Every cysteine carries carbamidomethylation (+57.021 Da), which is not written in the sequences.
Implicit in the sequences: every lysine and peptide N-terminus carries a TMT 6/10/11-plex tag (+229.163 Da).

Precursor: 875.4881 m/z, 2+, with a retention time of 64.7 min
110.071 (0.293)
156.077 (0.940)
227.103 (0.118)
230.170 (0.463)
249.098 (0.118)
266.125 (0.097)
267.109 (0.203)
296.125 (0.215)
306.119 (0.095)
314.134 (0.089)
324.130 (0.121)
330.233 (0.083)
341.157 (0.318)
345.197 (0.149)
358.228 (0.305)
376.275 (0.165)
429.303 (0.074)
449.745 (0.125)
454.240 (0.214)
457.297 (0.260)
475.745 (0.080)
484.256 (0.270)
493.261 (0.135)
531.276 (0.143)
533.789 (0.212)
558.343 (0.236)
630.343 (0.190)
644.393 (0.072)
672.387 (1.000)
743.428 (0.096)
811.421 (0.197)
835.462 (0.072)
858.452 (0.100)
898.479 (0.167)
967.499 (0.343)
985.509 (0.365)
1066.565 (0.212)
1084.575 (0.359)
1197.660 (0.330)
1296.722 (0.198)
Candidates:
1) QVTNPESVLVIGQH | very high, 99%
Modifications: only the fixed ones | Molecular formula: C74[13C]4H129N20[15N]O24 | Mass error: -0.4 ppm | Backbone bonds with an ion: 11 of 13 | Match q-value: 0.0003 | Protein: Tyrosine--tRNA ligase, mitochondrial (Yars2, Q8BYL4) | Protein positions: 435-448 | Protein's organism: Mus musculus | Neutral mass: 1748.962 Da | Specificity: one end was not made by the enzyme
Assigned peaks:
156.077: y1
341.157: y3
454.240: y4
358.228: b1
457.297: b2
558.343: b3
672.387: b4
898.479: b6
985.509: b7
1084.575: b8
1197.660: b9
1296.722: b10
266.125: y2-H2O
267.109: y2-NH3
324.130: y3-NH3
835.462: y8-NH3
967.499: b7-H2O
1066.565: b8-H2O
330.233: a1
429.303: a2
644.393: a4
227.103: int PE
296.125: int PES-H2O
314.134: int PES
110.071: imm. H
230.170: intact tag

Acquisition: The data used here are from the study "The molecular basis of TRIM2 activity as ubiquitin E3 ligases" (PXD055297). The study's record names Homo sapiens and Mus musculus. Sample conditions: method: TMT isobaric labelling, high pH reversed-phase fractionation, nanoLC-MS/MS DDA; fraction: fraction 10. Proteins were cut into peptides with trypsin. MS/MS fragmentation: HCD.